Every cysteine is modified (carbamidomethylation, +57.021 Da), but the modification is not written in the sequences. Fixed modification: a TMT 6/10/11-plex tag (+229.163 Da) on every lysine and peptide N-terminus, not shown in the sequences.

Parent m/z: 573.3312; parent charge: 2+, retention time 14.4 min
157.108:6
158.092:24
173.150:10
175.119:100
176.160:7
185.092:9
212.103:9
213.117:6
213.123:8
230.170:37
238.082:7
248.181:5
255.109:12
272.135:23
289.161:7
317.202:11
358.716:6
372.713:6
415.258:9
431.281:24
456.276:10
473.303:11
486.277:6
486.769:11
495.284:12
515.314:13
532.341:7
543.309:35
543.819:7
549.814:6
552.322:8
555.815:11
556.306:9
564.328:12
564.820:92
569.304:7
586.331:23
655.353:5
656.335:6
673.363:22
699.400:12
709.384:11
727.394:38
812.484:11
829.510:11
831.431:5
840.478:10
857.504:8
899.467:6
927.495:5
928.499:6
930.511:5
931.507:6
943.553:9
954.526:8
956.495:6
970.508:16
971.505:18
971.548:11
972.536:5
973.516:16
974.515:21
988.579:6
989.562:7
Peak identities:
y1 175.119
y2 289.161
y5 586.331
y6 673.363
b1 317.202
b2 473.303
b5^2 372.713
b6 857.504
b7 971.548
b7^2 486.277
y1-18 157.108
y1-17 158.092
y2-17 272.135
y5-17 569.304
y6-18 655.353
y6-17 656.335
b2-17 456.276
b3-17 543.309
b5-17 727.394
b6-17 840.478
b7-17 954.526
a3 532.341
a6 829.510
a7 943.553
prec-18^2 564.328
prec-17^2 564.820
int SP 185.092
intact tag 230.170
Ranked matches:
1. SRSPSLNR, probability 0.99
PTMs: only the fixed ones
Calculated monoisotopic mass: 1144.6516 Da
Matched intensity: 62%
Bond coverage: 6 of 7
Order taken from the database: P4-S5

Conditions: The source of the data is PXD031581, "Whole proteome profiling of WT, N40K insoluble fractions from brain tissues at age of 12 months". The sample was prepared from Mus musculus. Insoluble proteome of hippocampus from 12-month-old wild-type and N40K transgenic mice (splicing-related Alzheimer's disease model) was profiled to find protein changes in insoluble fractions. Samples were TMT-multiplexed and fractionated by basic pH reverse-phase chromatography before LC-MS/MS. Conditions of this sample: run type: fraction series; material: hippocampus; time: 12 months of age; extract: RIPA-insoluble fraction (8 M urea, 2% SDS); tmt mix: wild type and N40K transgenic; fraction: 30. The sample was digested using trypsin. The spectra come from Q Exactive HF, and fragmentation was by HCD.